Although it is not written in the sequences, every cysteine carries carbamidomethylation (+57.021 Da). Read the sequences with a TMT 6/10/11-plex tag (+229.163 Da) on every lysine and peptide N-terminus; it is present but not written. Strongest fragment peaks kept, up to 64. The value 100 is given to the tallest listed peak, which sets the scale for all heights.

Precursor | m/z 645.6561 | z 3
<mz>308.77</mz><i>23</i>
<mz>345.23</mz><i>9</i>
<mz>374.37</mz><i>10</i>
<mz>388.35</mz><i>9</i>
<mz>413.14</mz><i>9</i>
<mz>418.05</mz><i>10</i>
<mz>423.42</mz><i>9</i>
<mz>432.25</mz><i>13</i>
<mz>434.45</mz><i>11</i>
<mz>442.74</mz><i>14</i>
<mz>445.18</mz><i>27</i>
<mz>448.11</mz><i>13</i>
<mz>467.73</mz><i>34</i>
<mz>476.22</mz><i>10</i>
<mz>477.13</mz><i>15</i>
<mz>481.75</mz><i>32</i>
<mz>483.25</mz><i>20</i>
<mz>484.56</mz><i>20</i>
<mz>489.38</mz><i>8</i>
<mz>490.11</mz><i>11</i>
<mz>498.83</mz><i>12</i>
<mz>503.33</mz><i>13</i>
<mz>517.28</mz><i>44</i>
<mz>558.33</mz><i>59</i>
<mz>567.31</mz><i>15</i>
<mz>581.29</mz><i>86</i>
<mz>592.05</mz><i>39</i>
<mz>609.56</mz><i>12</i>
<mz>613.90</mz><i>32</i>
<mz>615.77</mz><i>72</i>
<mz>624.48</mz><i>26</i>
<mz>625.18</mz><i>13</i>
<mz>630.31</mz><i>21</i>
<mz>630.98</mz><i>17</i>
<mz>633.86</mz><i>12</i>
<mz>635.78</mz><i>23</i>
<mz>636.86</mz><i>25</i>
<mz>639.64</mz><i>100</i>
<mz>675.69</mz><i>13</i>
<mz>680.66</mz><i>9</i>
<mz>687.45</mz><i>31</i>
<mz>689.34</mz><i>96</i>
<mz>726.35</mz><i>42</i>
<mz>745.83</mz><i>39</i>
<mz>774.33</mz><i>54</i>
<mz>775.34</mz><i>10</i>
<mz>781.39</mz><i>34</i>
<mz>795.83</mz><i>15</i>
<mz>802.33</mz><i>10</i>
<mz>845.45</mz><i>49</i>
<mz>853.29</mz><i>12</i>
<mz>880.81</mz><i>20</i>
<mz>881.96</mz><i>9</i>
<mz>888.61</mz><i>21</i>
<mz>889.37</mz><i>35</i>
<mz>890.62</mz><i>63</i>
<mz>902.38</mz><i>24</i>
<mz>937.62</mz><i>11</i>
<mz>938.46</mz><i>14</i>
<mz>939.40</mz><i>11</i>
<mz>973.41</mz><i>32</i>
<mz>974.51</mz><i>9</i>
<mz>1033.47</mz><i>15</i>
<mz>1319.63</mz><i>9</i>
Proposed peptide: DRDCSVAQSELAQAR
Confidence in the match: 0.99
PTMs: only the fixed ones | Chemical formula: C74[13C]4H132N25[15N]O29S | Theoretical neutral mass: 1933.9479 Da | Error: -0.7 ppm | Matched intensity: 59% | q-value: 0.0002 | Source protein: E3 ubiquitin-protein ligase HECTD1 (PAPYR_9172, A0ABQ8UEP8) | Residues: 401-415 | Taxon: Paratrimastix pyriformis | Order taken from the database: R2-D3, C4-S5
Matched peaks: 445.18 y4; 558.33 y5 +L; 687.45 y6 +E; 774.33 y7 +S; 902.38 y8 +Q; 973.41 y9 +A; 1319.63 y12 +CSV; 795.83 y14++ +RD; 345.23 b1 +D; 308.77 b3++ +RD; 432.25 b5++ +CS; 481.75 b6++ +V; 1033.47 b7 +A; 517.28 b7++; 581.29 b8++ +Q; 625.18 b9++ +S; 689.34 b10++ +E; 745.83 b11++ +L; 781.39 b12++ +A; 845.45 b13++ +Q; 880.81 b14++ +A; 442.74 y8-H2O++; 483.25 b2-H2O; 615.77 b9-H2O++; 639.64 precursor-H2O+++; 775.34 y7 M+1; 974.51 y9 M+1

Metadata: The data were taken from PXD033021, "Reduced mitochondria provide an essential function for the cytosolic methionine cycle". Sample species: Paratrimastix pyriformis. The study maps the subcellular proteome of the free-living anaerobic flagellate Paratrimastix pyriformis, which has reduced mitochondria, using LOPIT. Differential centrifugation fractions were TMT-labelled, pooled into one multiplex and split into high-pH reversed-phase fractions, to assign proteins to organelles including those of one-carbon folate metabolism. Proteolytic enzyme: trypsin. The peptide ions were fragmented by CID; the mass spectrometer was Orbitrap Fusion. MS2 resolution: low (0.5 m/z tolerance).